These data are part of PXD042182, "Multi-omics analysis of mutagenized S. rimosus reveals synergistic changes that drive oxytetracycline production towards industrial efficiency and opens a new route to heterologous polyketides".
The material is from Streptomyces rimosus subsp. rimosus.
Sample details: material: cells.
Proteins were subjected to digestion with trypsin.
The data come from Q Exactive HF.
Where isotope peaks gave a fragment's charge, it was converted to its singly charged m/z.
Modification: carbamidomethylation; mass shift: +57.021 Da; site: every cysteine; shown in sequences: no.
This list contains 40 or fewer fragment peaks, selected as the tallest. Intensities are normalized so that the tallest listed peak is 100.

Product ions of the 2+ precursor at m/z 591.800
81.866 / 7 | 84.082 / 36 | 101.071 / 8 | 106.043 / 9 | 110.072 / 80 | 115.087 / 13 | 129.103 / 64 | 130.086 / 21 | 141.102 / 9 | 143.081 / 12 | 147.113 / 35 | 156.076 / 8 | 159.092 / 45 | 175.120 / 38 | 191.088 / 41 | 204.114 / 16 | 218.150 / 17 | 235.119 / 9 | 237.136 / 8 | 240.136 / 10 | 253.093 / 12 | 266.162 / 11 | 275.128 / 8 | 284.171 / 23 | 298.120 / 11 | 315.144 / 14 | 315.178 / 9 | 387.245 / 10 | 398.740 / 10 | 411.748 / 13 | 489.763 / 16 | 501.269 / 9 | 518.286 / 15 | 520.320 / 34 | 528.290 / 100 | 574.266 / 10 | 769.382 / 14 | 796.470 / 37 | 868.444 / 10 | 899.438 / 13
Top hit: WQVHNPHHK [firm]
Monoisotopic mass: 1181.5843 Da
Explained intensity: 46%
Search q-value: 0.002
Order not shown by the fragments: W1-Q2, H4-N5, P6-H7
Peak annotations: 84.082 [K-NH3 immonium] | 101.071 [Q immonium] | 110.072 [H immonium] | 129.103 [y1-H2O] | 130.086 [y1-NH3] | 147.113 [y1] | 159.092 [W immonium] | 266.162 [y2-H2O] | 284.171 [y2] | 298.120 [b2-NH3] | 315.144 [b2] | 518.286 [y4] | 769.382 [y6] | 868.444 [y7] | 899.438 [b7]